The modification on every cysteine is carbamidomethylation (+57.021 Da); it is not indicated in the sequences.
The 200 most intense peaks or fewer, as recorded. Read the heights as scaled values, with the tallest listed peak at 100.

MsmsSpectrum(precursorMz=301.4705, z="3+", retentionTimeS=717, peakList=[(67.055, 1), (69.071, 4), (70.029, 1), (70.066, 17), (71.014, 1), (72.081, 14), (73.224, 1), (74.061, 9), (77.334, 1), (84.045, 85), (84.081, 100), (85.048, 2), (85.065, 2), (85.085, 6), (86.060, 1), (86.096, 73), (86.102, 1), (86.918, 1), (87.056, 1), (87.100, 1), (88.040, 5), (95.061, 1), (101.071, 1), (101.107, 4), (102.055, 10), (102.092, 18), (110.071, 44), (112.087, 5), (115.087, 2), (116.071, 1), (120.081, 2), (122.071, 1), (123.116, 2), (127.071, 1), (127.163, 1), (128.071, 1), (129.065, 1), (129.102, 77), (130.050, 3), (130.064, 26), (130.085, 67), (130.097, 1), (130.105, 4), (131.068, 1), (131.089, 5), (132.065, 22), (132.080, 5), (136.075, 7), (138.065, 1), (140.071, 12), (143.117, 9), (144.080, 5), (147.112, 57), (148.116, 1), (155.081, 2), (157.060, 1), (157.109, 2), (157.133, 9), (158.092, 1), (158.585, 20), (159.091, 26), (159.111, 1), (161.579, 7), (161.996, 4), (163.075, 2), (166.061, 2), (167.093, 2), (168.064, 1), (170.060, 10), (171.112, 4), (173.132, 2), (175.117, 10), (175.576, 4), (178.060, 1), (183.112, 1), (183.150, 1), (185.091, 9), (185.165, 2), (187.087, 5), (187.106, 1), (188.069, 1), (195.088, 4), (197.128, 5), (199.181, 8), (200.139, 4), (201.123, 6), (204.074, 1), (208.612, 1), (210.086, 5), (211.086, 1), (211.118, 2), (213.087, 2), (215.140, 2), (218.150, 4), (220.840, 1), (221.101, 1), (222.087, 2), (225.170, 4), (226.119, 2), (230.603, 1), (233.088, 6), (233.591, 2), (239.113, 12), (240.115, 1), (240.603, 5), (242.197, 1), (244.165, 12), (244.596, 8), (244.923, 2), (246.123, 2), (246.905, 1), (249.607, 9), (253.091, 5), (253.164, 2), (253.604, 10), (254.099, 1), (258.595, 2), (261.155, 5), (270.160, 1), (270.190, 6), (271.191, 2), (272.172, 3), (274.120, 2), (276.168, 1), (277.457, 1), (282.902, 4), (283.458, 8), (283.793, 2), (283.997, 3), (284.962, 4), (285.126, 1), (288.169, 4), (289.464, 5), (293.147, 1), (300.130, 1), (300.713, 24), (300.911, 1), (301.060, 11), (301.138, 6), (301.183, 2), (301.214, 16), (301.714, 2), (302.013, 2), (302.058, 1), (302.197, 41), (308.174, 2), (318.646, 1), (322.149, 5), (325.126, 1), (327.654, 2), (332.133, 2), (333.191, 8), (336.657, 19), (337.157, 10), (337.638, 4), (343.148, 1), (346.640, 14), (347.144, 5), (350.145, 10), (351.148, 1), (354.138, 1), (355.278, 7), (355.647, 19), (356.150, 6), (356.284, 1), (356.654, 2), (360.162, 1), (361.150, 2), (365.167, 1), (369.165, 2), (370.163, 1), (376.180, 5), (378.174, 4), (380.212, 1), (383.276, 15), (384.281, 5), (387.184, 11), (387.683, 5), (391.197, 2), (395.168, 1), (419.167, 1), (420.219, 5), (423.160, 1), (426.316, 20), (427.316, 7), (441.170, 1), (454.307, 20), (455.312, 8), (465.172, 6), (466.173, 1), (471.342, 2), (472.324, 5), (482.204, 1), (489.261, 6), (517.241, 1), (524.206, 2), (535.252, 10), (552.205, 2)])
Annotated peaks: 84.081 (imm. K-NH3), 84.045 (imm. E-H2O), 129.102 (y1-H2O+), 130.085 (y1-NH3+), 147.112 (y1+), 110.071 (imm. H), 159.091 (imm. W), 158.585 (y2-NH3++), 336.657 (y5++), 387.184 (y6++), 102.055 (a1+), 350.145 (b3-H2O+), 535.252 (y4+), 337.157 (y5++ iso1), 74.061 (y1++), 333.191 (y2+), 465.172 (b4-H2O+), 233.088 (b4-H2O++), 85.085 (imm. K-NH3 iso1), 88.040 (imm. D), 420.219 (y3+), 387.683 (y6++ iso1), 101.107 (imm. K), 378.174 (y6-H2O++), 175.576 (b3-H2O++), 233.591 (b4-H2O++ iso1), 85.048 (imm. E-H2O iso1), 327.654 (y5-H2O++), 552.205 (b5-H2O+), 213.087 (b2-H2O+), 354.138 (int. THD), 517.241 (y4-H2O+), 466.173 (b4-H2O+ iso1), 351.148 (b3-H2O+ iso1), 441.170 (int. THDS), 148.116 (y1+ iso1)
Interpretation: ETHDSWK
P(correct): 0.99
Competing matches: -
Molecular formula: C39H55N11O14 | Calculated mass: 901.3930 Da | Precursor error: -3.7 ppm | Explained intensity: 44% | Bond coverage: 6 of 6 | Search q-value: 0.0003 | Precursor neutral mass: 901.390 Da | Order not fixed by the main ion series: none

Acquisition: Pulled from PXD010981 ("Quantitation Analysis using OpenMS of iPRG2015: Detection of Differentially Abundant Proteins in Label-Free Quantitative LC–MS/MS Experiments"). This one is from Saccharomyces cerevisiae. Sample details: strain: S288c (ATCC 204508); material: tryptic digest of whole cells with spiked-in protein digests; spike-in mixture: sample 1. Protease used: trypsin. Acquired on Q Exactive with HCD.